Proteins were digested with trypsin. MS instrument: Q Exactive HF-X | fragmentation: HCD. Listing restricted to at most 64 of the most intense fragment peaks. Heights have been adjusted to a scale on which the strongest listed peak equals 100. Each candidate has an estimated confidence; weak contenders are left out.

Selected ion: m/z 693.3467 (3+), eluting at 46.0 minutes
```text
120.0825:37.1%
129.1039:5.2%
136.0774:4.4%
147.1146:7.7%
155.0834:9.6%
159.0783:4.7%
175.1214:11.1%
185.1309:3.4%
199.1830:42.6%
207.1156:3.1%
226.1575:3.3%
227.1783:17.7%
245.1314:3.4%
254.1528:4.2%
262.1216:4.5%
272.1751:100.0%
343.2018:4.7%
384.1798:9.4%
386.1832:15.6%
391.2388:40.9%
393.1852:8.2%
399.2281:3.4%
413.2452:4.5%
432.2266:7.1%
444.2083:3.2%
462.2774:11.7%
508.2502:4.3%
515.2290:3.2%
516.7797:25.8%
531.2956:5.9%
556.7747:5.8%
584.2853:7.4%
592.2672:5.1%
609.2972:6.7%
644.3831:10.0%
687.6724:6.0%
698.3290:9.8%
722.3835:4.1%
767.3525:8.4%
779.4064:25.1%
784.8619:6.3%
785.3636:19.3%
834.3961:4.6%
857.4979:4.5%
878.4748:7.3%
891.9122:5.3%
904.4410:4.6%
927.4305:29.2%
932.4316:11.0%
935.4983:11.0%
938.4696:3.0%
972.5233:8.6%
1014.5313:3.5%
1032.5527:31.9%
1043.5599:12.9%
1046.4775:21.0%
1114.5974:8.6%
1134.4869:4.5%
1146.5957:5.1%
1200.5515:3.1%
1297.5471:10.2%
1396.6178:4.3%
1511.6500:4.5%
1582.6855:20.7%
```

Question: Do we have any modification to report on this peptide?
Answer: Negative.

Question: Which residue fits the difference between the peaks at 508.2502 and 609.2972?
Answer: The gap equals 101.0470 and corresponds to threonine (T), which has a residue mass of 101.0477.

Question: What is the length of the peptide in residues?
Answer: Residues: 19.

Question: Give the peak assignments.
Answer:
y1 +K	147.11
y4 +TME	508.25
y5 +T	609.30
y6 +L	722.38
y7 +G	779.41
y8 +V	878.47
y9 +G	935.50
y10 +P	1032.55
y10^2	516.78
y11 +N	1146.60
y17^2	904.44
b3 +RND	386.18
b5 +PT	584.29
b6 +N	698.33
b7 +S	785.36
b7^2	393.19
b8 +F	932.43
b9 +N	1046.48
b11 +PG	1200.55
y1-18	129.10
y5-17	592.27
b7-18	767.35
b7-18^2	384.18
b9-17^2	515.23
p-17^3	687.67
int(PG)	155.08
int(PGV)	254.15
int(FN)	262.12
Imm-F	120.08

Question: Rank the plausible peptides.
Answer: RNDPTNSFNPGVGLTTMEK (very strong)
Likely interfering peptide: SALAADNVLVQER, charge 2, m/z 693.38; its peaks: b2 159.08, y1 175.12, b4 343.20, y3 432.23, y4 531.30, y5 644.38, y7 857.50, y8 972.52, y9 1043.56, y10 1114.60